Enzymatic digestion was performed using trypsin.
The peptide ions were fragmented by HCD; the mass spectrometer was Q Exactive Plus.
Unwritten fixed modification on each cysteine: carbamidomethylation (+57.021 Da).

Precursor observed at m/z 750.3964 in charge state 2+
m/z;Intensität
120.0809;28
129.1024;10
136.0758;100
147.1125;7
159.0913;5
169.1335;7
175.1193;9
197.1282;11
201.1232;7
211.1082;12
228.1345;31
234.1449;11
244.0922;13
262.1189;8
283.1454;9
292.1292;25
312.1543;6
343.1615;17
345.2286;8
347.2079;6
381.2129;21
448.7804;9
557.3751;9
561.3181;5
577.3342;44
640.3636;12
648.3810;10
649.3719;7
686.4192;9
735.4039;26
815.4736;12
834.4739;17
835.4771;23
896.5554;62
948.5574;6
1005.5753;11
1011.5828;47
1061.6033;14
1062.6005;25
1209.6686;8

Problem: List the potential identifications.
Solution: AGYFGGLVSAPVFSK, near certain, 99%

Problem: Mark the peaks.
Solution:
120.0809: imm F
129.1024: y1-H2O
136.0758: imm Y
147.1125: y1
169.1335: PV-CO internal
197.1282: PV internal
228.1345: GGL internal
234.1449: y2
262.1189: FGG internal
292.1292: b3
381.2129: y3
577.3342: y5
735.4039: y7
834.4739: y8
1061.6033: y11

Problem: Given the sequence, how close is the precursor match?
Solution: Taking 750.3983 as the calculated m/z, the error equals -2.5 ppm.

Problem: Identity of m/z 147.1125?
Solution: At m/z 147.1125 the ion is y1, which denotes the last residue (K), charge 1+.

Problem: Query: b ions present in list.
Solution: b3.